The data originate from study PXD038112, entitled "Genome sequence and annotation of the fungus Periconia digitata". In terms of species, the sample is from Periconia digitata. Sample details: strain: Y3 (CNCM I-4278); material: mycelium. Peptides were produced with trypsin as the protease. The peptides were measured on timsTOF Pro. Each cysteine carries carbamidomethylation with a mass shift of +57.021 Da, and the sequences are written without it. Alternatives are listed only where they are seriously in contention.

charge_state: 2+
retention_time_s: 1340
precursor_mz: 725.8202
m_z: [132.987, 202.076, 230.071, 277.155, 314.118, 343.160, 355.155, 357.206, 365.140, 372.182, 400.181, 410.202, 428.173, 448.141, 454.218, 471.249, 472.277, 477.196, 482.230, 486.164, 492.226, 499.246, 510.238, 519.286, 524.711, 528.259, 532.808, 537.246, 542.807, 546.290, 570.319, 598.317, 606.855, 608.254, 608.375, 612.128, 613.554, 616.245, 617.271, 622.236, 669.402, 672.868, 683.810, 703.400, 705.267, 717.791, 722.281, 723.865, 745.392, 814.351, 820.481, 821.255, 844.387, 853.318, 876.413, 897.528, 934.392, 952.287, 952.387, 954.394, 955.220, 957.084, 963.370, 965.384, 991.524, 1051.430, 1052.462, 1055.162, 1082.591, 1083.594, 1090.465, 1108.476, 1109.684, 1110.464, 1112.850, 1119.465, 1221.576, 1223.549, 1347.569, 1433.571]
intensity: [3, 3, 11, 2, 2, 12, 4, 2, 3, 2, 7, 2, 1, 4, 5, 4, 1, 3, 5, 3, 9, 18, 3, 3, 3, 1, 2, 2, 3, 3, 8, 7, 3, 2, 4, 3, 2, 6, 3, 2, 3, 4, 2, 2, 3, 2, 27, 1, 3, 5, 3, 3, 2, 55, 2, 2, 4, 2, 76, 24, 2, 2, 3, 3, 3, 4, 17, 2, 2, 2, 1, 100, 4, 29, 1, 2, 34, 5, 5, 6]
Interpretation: NDIGVVMDDSEEK
Assignment confidence: almost certain
Close rivals: -
Mods: none | Formula: C58H95N15O26S | Calculated mass: 1449.6293 Da | Mass error: -2.4 ppm | Matched intensity: 58% | Source protein: Mediator of RNA polymerase II transcription subunit 17 (MED17, A0A9W4XQT4) | Species: Periconia digitata
What each peak is: 343.160 = b3; 400.181 = b4; 492.226 = y4; 499.246 = b5; 570.319 = a6; 598.317 = b6; 722.281 = y6; 844.387 = b8; 853.318 = y7; 952.387 = y8; 1090.465 = y10-H2O; 1108.476 = y10; 1221.576 = y11